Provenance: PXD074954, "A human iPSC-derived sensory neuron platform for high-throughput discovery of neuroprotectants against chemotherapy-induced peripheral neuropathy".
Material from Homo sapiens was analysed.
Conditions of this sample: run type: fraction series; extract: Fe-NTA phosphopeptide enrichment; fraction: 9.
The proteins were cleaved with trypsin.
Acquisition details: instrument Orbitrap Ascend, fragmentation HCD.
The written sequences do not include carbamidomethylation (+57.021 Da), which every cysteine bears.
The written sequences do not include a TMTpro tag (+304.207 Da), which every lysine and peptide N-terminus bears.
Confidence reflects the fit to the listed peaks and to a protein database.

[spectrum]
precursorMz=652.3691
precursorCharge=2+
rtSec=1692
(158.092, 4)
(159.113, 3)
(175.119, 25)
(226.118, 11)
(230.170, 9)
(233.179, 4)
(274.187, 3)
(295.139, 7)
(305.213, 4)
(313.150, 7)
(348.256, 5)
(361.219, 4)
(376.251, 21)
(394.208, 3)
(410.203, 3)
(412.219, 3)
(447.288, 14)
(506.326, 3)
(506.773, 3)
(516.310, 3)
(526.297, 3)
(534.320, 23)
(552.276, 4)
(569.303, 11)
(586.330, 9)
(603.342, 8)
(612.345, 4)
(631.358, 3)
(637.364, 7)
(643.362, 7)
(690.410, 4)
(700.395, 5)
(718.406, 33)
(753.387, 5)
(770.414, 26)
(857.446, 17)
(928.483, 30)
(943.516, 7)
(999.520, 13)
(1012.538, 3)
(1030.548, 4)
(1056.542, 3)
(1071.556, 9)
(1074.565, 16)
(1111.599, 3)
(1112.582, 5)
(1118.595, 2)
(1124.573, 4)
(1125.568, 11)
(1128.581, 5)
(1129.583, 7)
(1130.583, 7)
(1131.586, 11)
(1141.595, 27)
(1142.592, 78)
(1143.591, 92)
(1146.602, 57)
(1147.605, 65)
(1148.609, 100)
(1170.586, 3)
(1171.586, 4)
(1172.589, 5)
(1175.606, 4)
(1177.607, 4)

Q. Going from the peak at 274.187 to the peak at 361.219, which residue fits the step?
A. The gap is 87.032, which matches serine (S), residue mass 87.032.

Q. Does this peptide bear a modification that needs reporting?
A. No, there is none to report.

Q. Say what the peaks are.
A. 175.119 (y1 +R), 274.187 (y2 +V), 361.219 (y3 +S), 586.330 (y5 +PQ), 770.414 (y7 +PS), 857.446 (y8 +S), 928.483 (y9 +A), 376.251 (b1 +A), 447.288 (b2 +A), 534.320 (b3 +S), 718.406 (b5 +PS), 943.516 (b7 +PQ), 1030.548 (b8 +S), 158.092 (y1-NH3), 569.303 (y5-NH3), 753.387 (y7-NH3), 516.310 (b3-H2O), 700.395 (b5-H2O), 1012.538 (b8-H2O), 1111.599 (b9-H2O), 1112.582 (b9-NH3), 348.256 (a1), 506.326 (a3), 690.410 (a5), 643.362 (p-H2O(2+)), 295.139 (internal SPQ-H2O), 313.150 (internal SPQ), 410.203 (internal PSPQ), 412.219 (internal PQSV), 305.213 (tag ion)

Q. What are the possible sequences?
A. {"AASPSPQSVR": 0.99}

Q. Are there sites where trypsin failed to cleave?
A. No missed cleavages.

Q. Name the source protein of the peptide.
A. Serine/arginine repetitive matrix protein 1 (SRRM1, Q8IYB3), residues 736 to 745.